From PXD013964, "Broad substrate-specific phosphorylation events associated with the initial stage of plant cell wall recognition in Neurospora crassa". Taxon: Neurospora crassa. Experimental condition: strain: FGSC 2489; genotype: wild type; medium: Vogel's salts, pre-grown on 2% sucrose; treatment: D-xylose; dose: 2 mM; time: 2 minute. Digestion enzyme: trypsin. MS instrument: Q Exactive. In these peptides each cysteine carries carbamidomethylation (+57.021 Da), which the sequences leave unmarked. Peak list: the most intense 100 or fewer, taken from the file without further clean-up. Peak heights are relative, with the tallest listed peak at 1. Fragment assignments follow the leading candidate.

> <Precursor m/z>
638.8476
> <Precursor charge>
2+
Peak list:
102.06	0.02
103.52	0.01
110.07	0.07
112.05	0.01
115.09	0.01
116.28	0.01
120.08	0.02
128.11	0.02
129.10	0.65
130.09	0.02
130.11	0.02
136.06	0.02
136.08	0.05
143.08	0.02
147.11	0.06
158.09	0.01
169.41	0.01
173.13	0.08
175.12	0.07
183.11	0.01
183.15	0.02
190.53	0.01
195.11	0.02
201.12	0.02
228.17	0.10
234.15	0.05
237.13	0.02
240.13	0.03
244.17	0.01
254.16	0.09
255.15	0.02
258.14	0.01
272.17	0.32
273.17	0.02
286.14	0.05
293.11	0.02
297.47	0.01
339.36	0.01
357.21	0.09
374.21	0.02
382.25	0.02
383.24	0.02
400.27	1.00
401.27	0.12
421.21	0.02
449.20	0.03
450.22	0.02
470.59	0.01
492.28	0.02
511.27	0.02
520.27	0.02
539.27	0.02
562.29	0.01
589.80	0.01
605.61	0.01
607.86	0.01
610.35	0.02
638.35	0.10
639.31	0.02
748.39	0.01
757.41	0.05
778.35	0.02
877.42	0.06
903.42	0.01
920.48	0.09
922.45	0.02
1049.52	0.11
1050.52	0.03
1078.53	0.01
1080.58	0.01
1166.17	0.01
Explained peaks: 102.06 [E immonium], 129.10 [y1-H2O], 130.09 [y1-NH3], 130.11 [y1-H2O M+1], 136.08 [Y immonium], 147.11 [y1], 228.17 [b2], 240.13 [KE-H2O internal], 254.16 [PR internal], 258.14 [KE internal], 293.11 [EY internal], 357.21 [b3], 382.25 [y3-H2O], 383.24 [y3-NH3], 400.27 [y3], 401.27 [y3 M+1], 492.28 [a4], 520.27 [b4], 757.41 [y6], 877.42 [b7], 920.48 [y7], 1049.52 [y8], 1050.52 [y8 M+1]
Proposed sequence: VKEYIEDPRK, 99%
Chemical formula: C57H93N15O18; Precursor error: -1.3 ppm; Share of listed intensity explained: 66%; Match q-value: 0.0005; From protein: dihydrolipoyllysine-residue succinyltransferase (NCU02438, Q7S3Y3); Neutral mass: 1275.681 Da; Stretches of unproven order: V1-K2, I5-D7, P8-R9